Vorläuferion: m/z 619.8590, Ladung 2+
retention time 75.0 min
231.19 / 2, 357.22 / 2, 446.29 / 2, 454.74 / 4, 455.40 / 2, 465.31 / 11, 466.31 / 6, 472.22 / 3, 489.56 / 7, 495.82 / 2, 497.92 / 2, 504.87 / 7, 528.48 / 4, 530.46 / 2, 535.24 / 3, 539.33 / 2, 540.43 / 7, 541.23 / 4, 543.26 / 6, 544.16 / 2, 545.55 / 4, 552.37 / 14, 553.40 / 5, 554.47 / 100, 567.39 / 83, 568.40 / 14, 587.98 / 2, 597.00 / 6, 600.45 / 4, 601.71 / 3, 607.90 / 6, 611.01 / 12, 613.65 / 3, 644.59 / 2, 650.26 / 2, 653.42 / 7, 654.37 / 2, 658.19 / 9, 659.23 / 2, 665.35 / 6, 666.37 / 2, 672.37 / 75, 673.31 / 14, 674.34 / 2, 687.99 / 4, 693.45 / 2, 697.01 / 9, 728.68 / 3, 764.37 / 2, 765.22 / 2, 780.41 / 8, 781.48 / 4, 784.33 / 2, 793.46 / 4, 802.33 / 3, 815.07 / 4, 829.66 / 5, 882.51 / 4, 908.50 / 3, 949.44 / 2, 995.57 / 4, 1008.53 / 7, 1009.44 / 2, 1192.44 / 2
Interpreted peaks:
* 231.19 = y2
* 357.22 = b3
* 446.29 = y4
* 539.33 = a5
* 554.47 = b10^2+
* 567.39 = b5
* 568.40 = b5 isotope
* 611.01 = p-H2O^2+
* 672.37 = y6
* 673.31 = y6 isotope
* 793.46 = b7
* 882.51 = y8
* 995.57 = y9
* 1008.53 = b9
* 1009.44 = b9 isotope
Leading candidate: SRLPIPESQVI (confidence 0.99)
Molecular formula: C55H95N15O17
Calculated mass: 1237.7030 Da
Explained intensity: 62%
Cleavages seen: 6 of 10
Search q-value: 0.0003
Protein match: 6-phosphogluconolactonase (PGLS, O95336)
Protein's organism: Homo sapiens
Order not fixed by the main ion series: S1-R2, P4-I5, P6-E7, S8-Q9

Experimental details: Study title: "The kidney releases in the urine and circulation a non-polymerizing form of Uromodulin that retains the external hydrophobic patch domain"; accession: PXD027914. The sample was prepared from Homo sapiens. Sample conditions: method: Orbitrap Fusion Lumos, chymotrypsin digest, CID. Proteins were subjected to digestion with chymotrypsin. The data were collected using CID fragmentation. Fragment masses are of low resolution, good to about 0.5 m/z.